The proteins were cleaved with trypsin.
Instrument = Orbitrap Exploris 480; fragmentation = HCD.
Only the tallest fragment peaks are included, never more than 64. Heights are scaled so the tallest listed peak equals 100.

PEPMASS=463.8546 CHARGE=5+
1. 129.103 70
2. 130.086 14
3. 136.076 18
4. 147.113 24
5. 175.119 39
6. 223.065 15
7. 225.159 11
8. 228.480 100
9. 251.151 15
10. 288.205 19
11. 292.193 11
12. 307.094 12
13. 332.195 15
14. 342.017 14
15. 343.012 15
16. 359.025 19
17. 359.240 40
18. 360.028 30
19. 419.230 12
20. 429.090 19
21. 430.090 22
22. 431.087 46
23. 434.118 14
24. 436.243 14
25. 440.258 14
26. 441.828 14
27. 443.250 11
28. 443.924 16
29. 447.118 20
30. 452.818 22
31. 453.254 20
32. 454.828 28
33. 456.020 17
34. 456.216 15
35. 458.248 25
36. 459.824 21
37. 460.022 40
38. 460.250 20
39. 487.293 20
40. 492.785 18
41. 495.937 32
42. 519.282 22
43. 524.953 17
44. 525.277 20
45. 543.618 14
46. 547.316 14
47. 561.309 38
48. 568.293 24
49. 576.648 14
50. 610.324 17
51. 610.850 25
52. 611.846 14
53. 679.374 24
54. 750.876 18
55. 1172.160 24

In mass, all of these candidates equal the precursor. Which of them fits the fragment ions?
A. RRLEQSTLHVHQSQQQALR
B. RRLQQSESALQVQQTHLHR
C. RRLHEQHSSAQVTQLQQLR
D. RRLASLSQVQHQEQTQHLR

Answer: A
Matched b and y ions stand at 13 for A, 2 for B, 2 for C and 2 for D.

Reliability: almost certain, 99%
Assignments: 175.119 -> y1, 288.205 -> y2, 359.240 -> y3, 436.243 -> b7^2, 453.254 -> b11^3, 460.250 -> precursor-H2O^5, 487.293 -> y4, 492.785 -> b8^2, 495.937 -> b12^3, 524.953 -> b13^3, 561.309 -> b9^2, 610.324 -> b15^3, 610.850 -> b10^2, 679.374 -> b11^2